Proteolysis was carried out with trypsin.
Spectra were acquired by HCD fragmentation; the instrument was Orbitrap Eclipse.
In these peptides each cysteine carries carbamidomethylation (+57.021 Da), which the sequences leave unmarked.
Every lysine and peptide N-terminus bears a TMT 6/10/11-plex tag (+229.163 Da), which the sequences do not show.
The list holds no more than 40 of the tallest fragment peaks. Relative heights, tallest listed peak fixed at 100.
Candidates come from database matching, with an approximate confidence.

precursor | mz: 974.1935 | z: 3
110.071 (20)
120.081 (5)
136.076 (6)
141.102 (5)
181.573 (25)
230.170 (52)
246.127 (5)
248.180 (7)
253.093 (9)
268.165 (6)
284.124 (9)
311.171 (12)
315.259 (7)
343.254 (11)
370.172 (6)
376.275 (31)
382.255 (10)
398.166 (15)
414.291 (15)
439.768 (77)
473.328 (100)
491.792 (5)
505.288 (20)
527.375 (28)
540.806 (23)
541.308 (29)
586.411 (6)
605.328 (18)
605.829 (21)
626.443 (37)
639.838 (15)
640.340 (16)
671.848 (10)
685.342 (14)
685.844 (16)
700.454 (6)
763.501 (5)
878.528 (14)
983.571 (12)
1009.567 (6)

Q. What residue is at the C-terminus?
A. Lysine, symbol K.

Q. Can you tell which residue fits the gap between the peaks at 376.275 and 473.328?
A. The gap equals 97.053 and corresponds to proline (P), which has a residue mass of 97.053.

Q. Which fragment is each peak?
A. 376.28 = y1, 473.33 = y2, 586.41 = y3, 700.45 = y4, 983.57 = y7, 343.25 = b1, 414.29 = b2, 527.38 = b3, 626.44 = b4, 763.50 = b5, 382.26 = b5++, 878.53 = b6, 439.77 = b6++, 1009.57 = b7, 505.29 = b7++, 540.81 = b8++, 605.33 = b9++, 685.34 = b10++, 315.26 = a1, 253.09 = internal-HD, 284.12 = internal-PAD, 398.17 = internal-PADN, 110.07 = immonium H, 230.17 = cleaved tag, 541.31 = b8++ iso1, 605.83 = b9++ iso1, 685.84 = b10++ iso1

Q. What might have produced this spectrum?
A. LALVHDMAECIVGDIAPADNIPK
Probability: 0.99

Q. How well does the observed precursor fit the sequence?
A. The computed m/z is 974.1941; the error is therefore -0.6 ppm.

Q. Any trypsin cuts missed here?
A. Zero missed sites.

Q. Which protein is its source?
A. 5'-deoxynucleotidase HDDC2 (Hddc2, Q3SXD3), residues 68 to 90.